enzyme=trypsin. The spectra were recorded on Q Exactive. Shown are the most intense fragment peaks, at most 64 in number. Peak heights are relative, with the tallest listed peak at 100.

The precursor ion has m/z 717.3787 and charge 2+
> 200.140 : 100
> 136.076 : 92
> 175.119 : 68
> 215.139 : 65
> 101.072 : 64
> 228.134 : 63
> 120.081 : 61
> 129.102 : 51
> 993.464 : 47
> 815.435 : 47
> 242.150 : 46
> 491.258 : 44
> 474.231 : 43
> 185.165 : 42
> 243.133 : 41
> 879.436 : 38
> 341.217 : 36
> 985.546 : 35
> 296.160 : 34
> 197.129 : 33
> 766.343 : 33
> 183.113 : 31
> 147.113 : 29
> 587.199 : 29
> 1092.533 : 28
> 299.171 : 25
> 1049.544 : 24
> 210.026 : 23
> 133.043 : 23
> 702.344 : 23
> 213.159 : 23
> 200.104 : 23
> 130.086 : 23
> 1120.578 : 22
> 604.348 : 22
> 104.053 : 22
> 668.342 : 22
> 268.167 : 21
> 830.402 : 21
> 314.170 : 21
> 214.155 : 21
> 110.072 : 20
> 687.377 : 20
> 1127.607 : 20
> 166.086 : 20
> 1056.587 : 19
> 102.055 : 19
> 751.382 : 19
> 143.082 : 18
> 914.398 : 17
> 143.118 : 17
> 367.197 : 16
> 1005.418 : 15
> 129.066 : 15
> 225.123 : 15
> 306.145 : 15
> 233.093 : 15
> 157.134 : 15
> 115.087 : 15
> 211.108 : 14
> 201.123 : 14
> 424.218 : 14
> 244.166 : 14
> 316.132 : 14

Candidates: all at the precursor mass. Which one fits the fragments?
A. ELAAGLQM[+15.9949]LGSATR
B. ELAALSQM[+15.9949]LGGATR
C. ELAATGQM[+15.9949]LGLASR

Answer: A

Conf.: 99%
Identified fragments: 175.119: y1, 215.139: a2, 101.072: imm(Q), 815.435: y8-CH4SO, 242.150: internal-AGL, 491.258: y5, 474.231: y5-NH3, 243.133: b2, 879.436: y8, 985.546: y10-CH4SO, 296.160: b3-H2O, 299.171: internal-GLQ, 1049.544: y10, 200.104: internal-AAG, 1120.578: y11, 604.348: y6, 104.053: imm(M), 830.402: b8, 314.170: b3, 687.377: y7-CH4SO, 1056.587: y11-CH4SO, 102.055: a1, 751.382: y7, 367.197: b4-H2O, 225.123: b2-H2O, 424.218: b5-H2O